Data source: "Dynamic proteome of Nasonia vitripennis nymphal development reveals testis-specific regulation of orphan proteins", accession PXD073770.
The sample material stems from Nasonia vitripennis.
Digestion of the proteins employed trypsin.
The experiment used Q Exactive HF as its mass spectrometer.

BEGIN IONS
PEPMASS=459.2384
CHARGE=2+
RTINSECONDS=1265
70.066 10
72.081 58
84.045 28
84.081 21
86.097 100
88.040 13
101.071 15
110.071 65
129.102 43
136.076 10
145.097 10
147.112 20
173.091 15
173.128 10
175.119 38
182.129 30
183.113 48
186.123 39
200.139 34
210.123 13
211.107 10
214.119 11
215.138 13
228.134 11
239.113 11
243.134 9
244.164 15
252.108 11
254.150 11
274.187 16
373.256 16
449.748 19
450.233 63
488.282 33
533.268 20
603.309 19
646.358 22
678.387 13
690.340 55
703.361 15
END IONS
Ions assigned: 175.12 is y1+ +R | 274.19 is y2+ +V | 373.26 is y3+ +V | 488.28 is y4+ +D | 603.31 is y5+ +D | 690.34 is y6+ +S | 228.13 is b2+ +QV | 210.12 is b2-H2O+ | 211.11 is b2-NH3+ | 101.07 is a1+ | 200.14 is a2+ | 450.23 is p-H2O++ | 72.08 is imm(V) | 84.05 is imm(Q-NH3) | 88.04 is imm(D)
Ranked matches:
- QVSDDVVR [99%]
Error: +0.9 ppm
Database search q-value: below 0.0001
Neutral mass: 916.462 Da